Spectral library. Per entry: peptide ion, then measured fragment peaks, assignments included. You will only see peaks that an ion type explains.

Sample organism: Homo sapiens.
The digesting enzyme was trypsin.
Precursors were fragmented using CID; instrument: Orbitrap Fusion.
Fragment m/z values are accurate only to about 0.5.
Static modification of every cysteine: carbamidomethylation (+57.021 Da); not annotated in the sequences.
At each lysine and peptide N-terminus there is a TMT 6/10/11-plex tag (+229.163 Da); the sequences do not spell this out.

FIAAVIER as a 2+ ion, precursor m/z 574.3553
175.1 -> I=0.244 "y1"
377.2 -> I=0.564 "b1"
490.4 -> I=0.447 "b2"
565.5 -> I=0.688 "precursor-H2O 2+"
587.3 -> I=0.211 "y5"
632.5 -> I=0.394 "b4"
658.6 -> I=0.594 "y6"
731.5 -> I=1.000 "b5"
732.4 -> I=0.295 "b5 isotope"
771.5 -> I=0.699 "y7"
844.6 -> I=0.497 "b6"
845.6 -> I=0.226 "b6 isotope"
973.6 -> I=0.569 "b7"
974.6 -> I=0.365 "b7 isotope"
Match confidence: 0.99

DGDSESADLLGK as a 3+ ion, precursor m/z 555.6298
376.2 -> I=0.059 "y1"
433.3 -> I=0.396 "y2"
434.3 -> I=0.074 "y2 isotope"
437.3 -> I=0.026 "b7-H2O 2+"
503.7 -> I=0.027 "b8 2+"
546.5 -> I=0.099 "y3"
547.3 -> I=0.043 "y3 isotope"
560.4 -> I=0.057 "b9 2+"
607.9 -> I=0.032 "b10-H2O 2+"
617.0 -> I=1.000 "b10 2+"
645.4 -> I=0.178 "b11 2+"
733.4 -> I=0.023 "b5"
1006.4 -> I=0.048 "b8"
1007.4 -> I=0.020 "b8 isotope"
Match confidence: 0.99